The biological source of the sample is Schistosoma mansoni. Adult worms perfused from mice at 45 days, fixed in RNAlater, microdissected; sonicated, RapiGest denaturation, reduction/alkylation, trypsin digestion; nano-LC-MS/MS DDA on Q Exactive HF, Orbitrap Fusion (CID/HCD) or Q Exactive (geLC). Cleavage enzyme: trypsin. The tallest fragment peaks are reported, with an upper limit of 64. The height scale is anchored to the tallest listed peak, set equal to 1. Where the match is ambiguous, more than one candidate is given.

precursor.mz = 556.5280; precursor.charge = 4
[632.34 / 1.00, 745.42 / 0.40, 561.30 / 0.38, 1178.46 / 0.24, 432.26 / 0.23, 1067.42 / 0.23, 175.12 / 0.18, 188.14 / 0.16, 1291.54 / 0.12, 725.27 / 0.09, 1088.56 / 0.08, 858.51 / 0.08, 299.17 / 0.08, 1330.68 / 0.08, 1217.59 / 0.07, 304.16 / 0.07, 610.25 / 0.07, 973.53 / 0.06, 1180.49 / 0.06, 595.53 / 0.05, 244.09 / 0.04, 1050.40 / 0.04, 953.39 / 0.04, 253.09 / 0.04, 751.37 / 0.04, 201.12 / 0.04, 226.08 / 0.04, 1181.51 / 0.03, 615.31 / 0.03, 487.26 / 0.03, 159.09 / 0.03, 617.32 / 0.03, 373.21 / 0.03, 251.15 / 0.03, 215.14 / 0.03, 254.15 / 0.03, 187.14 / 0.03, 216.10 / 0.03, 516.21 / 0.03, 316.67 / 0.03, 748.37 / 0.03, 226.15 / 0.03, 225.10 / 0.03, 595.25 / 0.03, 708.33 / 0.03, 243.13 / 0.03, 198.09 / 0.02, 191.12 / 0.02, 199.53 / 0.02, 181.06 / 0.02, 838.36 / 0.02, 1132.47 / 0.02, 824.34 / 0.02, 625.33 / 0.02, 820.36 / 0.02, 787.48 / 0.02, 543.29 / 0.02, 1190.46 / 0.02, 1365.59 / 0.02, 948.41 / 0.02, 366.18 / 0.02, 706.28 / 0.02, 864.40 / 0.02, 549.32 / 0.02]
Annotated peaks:
* 175.12 = y1
* 215.14 = int. LE-CO
* 216.10 = int. NE-CO
* 225.10 = int. DH-CO
* 226.08 = int. NE-H2O
* 243.13 = int. LE
* 244.09 = int. NE
* 251.15 = int. HL
* 253.09 = int. DH
* 299.17 = b2
* 304.16 = y2
* 316.67 = y5(2+)
* 366.18 = int. DHL
* 373.21 = y6(2+)
* 432.26 = y3
* 543.29 = y4-H2O
* 561.30 = y4
* 615.31 = y5-NH3
* 632.34 = y5
* 745.42 = y6
* 858.51 = y7
* 973.53 = y8
* 1088.56 = y9
* 1217.59 = y10
* 1330.68 = y11
* 1365.59 = b11
Assignment: (+57.02)-LQNEVDHLEDDLLAEKER - likely
Observed mass: 2222.083 Da